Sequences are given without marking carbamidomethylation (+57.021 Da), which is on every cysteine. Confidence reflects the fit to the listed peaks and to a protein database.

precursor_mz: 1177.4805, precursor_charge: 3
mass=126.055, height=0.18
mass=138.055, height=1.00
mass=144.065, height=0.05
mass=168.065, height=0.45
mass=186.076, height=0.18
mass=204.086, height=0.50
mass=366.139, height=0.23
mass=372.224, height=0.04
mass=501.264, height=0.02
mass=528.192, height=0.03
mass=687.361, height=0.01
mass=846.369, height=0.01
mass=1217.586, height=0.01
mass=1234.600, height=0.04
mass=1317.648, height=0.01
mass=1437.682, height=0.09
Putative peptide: FANNTSVEPQK plus an N-glycan near 2296 Da; its composition is open
Est. probability: 0.90
Matched peaks: {"138.055": "HexNAc fragment oxonium", "144.065": "HexNAc fragment oxonium", "168.065": "HexNAc-2H2O oxonium", "186.076": "HexNAc-H2O oxonium", "204.086": "HexNAc oxonium", "366.139": "HexHexNAc oxonium", "372.224": "y3", "501.264": "y4", "528.192": "Hex2HexNAc oxonium", "687.361": "y6", "846.369": "b8-17", "1234.600": "Y0", "1437.682": "Y1"}

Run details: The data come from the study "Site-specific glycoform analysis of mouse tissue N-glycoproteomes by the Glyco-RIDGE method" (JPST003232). Organism: Mus musculus. Recorded for this sample: material: pancreas. The enzyme used for digestion was trypsin. Spectrometer: LTQ Orbitrap Velos.